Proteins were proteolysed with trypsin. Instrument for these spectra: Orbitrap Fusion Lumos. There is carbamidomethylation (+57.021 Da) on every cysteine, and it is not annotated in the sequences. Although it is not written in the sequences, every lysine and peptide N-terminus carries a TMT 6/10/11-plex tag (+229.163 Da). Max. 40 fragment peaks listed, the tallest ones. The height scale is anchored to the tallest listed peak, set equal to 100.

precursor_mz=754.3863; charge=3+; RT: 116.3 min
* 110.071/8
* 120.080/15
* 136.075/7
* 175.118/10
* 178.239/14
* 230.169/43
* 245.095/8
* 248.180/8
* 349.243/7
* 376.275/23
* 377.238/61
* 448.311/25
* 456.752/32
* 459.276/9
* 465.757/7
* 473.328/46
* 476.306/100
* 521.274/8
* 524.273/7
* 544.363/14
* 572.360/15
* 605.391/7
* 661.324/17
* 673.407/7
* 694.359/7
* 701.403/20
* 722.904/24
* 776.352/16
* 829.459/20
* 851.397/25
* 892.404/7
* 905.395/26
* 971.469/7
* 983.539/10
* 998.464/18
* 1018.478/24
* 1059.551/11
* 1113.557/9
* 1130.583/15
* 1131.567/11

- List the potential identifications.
  TQLEQTEALLEDEQTQR
Posterior probability: 0.99

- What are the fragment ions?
  230.169: tag ion
905.395: y(7)
1018.478: y(8)
701.403: b(4)
829.459: b(5)
661.324: y(5)
776.352: y(6)
572.360: b(3)
1130.583: b(8)
544.363: a(3)
1131.567: y(9)
1059.551: b(7)
175.118: y(1)
459.276: b(2)
1113.557: b(8)-17
673.407: a(4)

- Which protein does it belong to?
  Ribosome receptor lysine/proline rich domain-containing protein (RRBP1, A0ABI7VW53), residues 1384 to 1400.

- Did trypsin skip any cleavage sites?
  None were missed.

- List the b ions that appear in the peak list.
  b2, b3, b4, b5, b7 and b8.